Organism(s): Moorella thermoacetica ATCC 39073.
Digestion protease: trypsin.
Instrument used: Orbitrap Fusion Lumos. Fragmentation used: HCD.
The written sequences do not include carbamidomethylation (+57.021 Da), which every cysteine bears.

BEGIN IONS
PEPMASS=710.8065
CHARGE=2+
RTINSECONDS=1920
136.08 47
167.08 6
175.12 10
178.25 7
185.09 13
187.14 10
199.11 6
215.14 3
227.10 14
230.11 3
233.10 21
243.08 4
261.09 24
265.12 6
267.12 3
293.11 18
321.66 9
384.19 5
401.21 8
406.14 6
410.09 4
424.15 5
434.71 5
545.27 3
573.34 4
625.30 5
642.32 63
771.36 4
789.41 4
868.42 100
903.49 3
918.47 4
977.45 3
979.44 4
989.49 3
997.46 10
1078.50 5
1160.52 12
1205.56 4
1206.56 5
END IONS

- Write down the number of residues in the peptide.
  Residues: 12.

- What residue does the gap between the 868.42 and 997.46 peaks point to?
  It works out to 129.04, which fits glutamate (E) (residue mass 129.04).

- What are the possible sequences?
  EMYEPEPGSPER
Match confidence: 0.99

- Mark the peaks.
  136.08 Imm-Y, 167.08 internal-SP-H2O, 175.12 y1, 185.09 internal-SP, 199.11 internal-EP-CO, 227.10 internal-EP, 233.10 a2, 243.08 b2-H2O, 261.09 b2, 265.12 internal-YE-CO, 293.11 internal-YE, 321.66 y6(2+), 384.19 y3-NH3, 401.21 y3, 406.14 b3-H2O, 424.15 b3, 434.71 y8(2+), 545.27 y5, 625.30 y6-NH3, 642.32 y6, 771.36 y7, 868.42 y8, 979.44 y9-H2O, 997.46 y9, 1160.52 y10

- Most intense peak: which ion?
  Peak m/z 868.42 -> y8: the last 8 residues (PEPGSPER), charge 1+.

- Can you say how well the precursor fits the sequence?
  Error in ppm: +0.6 (calculated m/z 710.8061).